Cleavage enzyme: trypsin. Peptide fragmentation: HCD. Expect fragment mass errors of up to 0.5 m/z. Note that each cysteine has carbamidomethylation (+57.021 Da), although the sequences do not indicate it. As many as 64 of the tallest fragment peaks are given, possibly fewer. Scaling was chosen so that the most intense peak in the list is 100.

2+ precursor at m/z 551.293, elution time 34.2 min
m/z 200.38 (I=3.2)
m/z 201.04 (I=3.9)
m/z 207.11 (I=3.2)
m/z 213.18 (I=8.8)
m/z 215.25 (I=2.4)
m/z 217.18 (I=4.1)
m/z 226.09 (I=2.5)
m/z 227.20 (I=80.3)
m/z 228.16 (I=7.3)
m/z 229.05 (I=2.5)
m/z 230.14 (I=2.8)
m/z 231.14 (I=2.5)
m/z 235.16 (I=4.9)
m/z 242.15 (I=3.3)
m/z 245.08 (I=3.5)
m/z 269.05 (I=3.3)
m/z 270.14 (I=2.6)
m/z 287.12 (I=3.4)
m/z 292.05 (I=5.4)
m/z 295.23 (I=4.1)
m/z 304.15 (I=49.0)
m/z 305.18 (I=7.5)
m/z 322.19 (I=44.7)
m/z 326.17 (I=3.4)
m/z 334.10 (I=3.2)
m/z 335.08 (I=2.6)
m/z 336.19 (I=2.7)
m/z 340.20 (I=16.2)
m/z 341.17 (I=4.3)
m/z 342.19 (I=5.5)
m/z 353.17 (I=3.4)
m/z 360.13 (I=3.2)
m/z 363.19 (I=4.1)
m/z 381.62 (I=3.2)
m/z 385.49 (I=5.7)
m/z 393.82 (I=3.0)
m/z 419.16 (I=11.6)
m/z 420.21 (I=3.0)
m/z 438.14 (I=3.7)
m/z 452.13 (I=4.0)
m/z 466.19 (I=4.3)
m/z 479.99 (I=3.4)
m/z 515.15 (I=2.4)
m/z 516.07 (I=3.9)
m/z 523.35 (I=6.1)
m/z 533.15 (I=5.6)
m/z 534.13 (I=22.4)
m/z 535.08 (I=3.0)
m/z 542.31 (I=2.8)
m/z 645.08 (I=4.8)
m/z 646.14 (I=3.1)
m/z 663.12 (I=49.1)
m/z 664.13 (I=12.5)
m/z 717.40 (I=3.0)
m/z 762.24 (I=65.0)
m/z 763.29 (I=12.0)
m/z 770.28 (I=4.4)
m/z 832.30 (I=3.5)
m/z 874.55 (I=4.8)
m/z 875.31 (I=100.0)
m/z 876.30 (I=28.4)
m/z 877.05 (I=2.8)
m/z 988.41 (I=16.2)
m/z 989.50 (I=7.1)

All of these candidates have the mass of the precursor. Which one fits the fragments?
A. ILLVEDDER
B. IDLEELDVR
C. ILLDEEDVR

Select A (ILLVEDDER). Count the b and y ions that match: 11 for A, 3 for B and 7 for C.

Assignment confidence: firm
Interpreted peaks: [(227.20, "b2"), (287.12, "y2-17"), (304.15, "y2"), (322.19, "b3-18"), (340.20, "b3"), (381.62, "y6^2"), (419.16, "y3"), (420.21, "y3 iso1"), (438.14, "y7^2"), (516.07, "y4-18"), (534.13, "y4"), (535.08, "y4 iso1"), (645.08, "y5-18"), (663.12, "y5"), (664.13, "y5 iso1"), (762.24, "y6"), (763.29, "y6 iso1"), (875.31, "y7"), (876.30, "y7 iso1"), (988.41, "y8"), (989.50, "y8 iso1")]